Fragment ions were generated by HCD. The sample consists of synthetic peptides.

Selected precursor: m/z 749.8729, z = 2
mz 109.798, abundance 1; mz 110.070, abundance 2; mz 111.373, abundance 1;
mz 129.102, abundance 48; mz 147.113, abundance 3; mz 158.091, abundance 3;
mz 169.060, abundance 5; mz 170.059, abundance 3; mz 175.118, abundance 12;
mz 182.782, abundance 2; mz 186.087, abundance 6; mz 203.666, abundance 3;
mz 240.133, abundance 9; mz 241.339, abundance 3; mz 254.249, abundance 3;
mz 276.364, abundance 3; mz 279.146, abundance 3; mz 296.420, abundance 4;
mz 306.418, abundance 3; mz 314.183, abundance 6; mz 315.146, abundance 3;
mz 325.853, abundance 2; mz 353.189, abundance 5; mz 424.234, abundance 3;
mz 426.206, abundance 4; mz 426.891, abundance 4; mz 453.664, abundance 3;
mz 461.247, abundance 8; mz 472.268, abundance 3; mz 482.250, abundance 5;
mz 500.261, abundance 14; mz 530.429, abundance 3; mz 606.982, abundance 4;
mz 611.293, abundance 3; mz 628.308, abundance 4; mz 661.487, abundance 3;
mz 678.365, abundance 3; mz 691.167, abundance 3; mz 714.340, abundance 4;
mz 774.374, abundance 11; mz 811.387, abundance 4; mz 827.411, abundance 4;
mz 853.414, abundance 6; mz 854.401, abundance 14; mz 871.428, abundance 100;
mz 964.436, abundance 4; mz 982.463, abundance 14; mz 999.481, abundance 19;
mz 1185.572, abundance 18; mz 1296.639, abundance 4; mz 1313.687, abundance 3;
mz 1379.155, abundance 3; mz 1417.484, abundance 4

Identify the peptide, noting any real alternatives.
GQKWQPPSEQGTR (prob. 0.99)

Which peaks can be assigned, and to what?
175.118 y1 | 461.247 y4 | 774.374 y7 | 871.428 y8 | 999.481 y9 | 1185.572 y10 | 186.087 b2 | 314.183 b3 | 500.261 b4 | 628.308 b5 | 853.414 y8-H2O | 854.401 y8-NH3 | 982.463 y9-NH3 | 1296.639 y11-NH3 | 169.060 b2-NH3 | 482.250 b4-H2O | 611.293 b5-NH3 | 158.091 a2 | 472.268 a4 | 315.146 int WQ

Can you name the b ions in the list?
b2, b3, b4 and b5.

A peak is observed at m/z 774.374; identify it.
At m/z 774.374: y7, corresponding to the last 7 residues (PSEQGTR), charge 1+.